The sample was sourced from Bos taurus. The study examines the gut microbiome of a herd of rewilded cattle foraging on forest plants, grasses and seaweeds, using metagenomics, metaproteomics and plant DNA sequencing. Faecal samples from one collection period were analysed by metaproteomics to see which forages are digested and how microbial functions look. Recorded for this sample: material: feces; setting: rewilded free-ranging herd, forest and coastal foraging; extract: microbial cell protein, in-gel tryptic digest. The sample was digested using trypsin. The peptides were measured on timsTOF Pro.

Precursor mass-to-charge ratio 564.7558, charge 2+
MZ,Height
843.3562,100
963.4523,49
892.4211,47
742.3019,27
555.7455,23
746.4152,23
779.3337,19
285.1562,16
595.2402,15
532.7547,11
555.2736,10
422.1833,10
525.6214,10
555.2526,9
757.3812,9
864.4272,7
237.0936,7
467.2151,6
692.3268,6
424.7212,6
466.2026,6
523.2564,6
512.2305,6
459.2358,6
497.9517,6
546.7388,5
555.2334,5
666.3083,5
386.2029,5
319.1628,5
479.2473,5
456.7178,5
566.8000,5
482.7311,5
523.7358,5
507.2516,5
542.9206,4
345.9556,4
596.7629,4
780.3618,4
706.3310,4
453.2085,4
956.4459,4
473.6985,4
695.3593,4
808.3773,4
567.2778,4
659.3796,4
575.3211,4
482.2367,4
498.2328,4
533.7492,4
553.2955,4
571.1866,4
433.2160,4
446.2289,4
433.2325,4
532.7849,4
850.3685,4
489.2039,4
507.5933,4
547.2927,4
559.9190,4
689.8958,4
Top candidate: TDFRDGSIAM[Oxidation] 90%
Theoretical neutral mass: 1127.4917 Da | Precursor mass error: +4.7 ppm | Intensity explained: 30% | Source protein: 2-hydroxyacyl-CoA lyase 2 (ILVBL, A6QQT9) | Observed mass: 1127.497 Da | Order taken from the database: T1-D2, F3-S7
Marked peaks: y2 +AM[Oxidation] = 237.0936, y8^2 = 456.7178, b7 = 779.3337, b8 +I = 892.4211, b9 +A = 963.4523, b9^2 = 482.2367, y8-CH4SO^2 = 424.7212, a8 = 864.4272, precursor-CH4SO^2 = 532.7547, precursor-H2O^2 = 555.7455